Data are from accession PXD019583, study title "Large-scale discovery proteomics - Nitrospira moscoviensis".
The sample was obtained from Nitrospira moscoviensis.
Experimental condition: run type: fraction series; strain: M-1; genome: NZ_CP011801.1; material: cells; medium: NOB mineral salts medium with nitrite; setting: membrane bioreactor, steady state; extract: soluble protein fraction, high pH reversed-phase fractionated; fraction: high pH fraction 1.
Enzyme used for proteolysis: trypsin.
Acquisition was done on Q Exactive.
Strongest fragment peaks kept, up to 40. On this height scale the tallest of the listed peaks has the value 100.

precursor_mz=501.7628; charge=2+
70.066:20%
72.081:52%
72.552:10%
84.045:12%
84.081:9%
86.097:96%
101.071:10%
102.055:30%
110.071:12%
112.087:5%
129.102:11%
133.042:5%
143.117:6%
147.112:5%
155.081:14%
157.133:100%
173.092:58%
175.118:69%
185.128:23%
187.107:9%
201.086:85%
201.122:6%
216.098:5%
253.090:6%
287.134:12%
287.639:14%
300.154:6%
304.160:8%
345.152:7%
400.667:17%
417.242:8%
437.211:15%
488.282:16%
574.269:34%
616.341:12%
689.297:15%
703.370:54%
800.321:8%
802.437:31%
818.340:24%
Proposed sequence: AEVSQALER
How sure: confident
Calculated monoisotopic mass: 1001.5142 Da
Mass error: -3.1 ppm
Intensity explained: 75%
Peak assignments: 157.133 int AL-CO; 86.097 Imm-L/I; 201.086 b2; 175.118 y1; 173.092 a2; 703.370 y6; 72.081 Imm-V; 802.437 y7; 102.055 Imm-E; 185.128 int AL; 488.282 y4; 287.134 y2-NH3; 84.045 Imm-E-H2O; 616.341 y5; 101.071 Imm-Q; 187.107 int VS; 417.242 y3; 304.160 y2; 300.154 b3; 216.098 int SQ; 112.087 Imm-R-NH3